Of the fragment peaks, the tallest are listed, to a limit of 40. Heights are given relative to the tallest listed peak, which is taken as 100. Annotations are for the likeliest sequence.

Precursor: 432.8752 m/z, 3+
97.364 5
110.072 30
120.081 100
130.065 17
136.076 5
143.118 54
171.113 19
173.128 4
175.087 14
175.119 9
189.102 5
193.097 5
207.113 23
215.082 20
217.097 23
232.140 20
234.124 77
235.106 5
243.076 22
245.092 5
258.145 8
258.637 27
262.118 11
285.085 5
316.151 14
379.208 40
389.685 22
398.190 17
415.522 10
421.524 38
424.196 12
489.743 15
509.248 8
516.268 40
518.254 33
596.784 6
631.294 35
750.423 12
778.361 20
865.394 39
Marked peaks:
175.119  y1 +R
232.140  y2 +G
379.208  y3 +F
516.268  y4 +H
258.637  y4 2+
631.294  y5 +D
316.151  y5 2+
778.361  y6 +F
389.685  y6 2+
865.394  y7 +S
489.743  y8 2+ +L
518.254  y9 2+ +G
262.118  b2 +NF
424.196  y7-H2O 2+
509.248  y9-H2O 2+
245.092  b2-NH3
234.124  a2
143.118  int(GL-CO)
171.113  int(GL)
207.113  int(SF-CO)
217.097  int(SF-H2O)
235.106  int(SF)
258.145  int(GLS)
110.072  imm. H
120.081  imm. F
Candidate: NFGLSFDHFGR - almost certain, 99%
Formula: C60H81N17O16 | Intensity explained: 79% | Bond coverage: 9 of 10 | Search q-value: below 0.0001 | Protein: Methionine--tRNA ligase (metG, A1B3P3) | Protein's organism: Paracoccus denitrificans | Measured neutral mass: 1295.604 Da

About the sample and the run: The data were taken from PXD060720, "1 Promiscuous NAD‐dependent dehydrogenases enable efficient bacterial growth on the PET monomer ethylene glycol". Organism: Paracoccus denitrificans SD1. Sample details: material: cells. Proteolysis: trypsin. Tandem mass spectra were obtained on Orbitrap Exploris 480 by means of HCD fragmentation.